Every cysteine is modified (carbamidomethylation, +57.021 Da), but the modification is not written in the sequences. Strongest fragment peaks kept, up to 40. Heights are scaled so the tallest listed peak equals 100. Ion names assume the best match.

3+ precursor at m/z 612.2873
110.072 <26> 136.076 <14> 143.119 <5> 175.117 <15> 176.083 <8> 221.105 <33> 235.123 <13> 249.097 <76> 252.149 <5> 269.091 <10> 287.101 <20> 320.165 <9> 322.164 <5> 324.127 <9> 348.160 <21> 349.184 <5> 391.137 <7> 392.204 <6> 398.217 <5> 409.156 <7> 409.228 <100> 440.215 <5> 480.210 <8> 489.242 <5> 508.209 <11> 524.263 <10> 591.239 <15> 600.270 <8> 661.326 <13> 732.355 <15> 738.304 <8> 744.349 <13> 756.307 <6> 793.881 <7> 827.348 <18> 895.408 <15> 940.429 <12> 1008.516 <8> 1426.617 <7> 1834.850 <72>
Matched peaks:
| m/z | ion |
|---|---|
| 175.117 | y1 +R |
| 409.228 | y3 +PH |
| 524.263 | y4 +D |
| 661.326 | y5 +H |
| 732.355 | y6 +A |
| 895.408 | y7 +Y |
| 1008.516 | y8 +L |
| 744.349 | y12++ |
| 793.881 | y13++ +V |
| 249.097 | b2 +(-17.03)-QH |
| 348.160 | b3 +V |
| 756.307 | b6 +CTF |
| 827.348 | b7 +A |
| 940.429 | b8 +L |
| 1426.617 | b12 |
| 392.204 | y3-NH3 |
| 591.239 | b5-H2O |
| 738.304 | b6-H2O |
| 221.105 | a2 |
| 1834.850 | precursor |
| 324.127 | internal-AHD |
| 409.156 | internal-CTF |
| 110.072 | Imm-H |
| 136.076 | Imm-Y |
Sequence: (-17.03)-QHVCTFALYAHDPHR (confidence 99%)
Modified residues: cyclisation to pyroglutamate on the N-terminus
Elemental formula: C82H115N25O22S
Monoisotopic mass: 1833.8369 Da
Mass error: +1.7 ppm
Intensity explained: 80%
Backbone bonds with an ion: 10 of 14
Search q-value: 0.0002
Order taken from the database: Q1-H2, C4-F6, P13-H14

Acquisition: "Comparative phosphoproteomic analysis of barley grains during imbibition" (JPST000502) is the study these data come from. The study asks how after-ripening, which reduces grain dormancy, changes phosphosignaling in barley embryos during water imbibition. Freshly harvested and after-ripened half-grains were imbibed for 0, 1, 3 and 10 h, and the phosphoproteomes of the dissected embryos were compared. Recorded for this sample: organism: Hordeum vulgare; strain: Golden Promise; material: embryo; extract: phosphopeptide enrichment (HAMMOC, titania). Proteins were cut into peptides with trypsin. Mass spectrometer: TripleTOF 5600.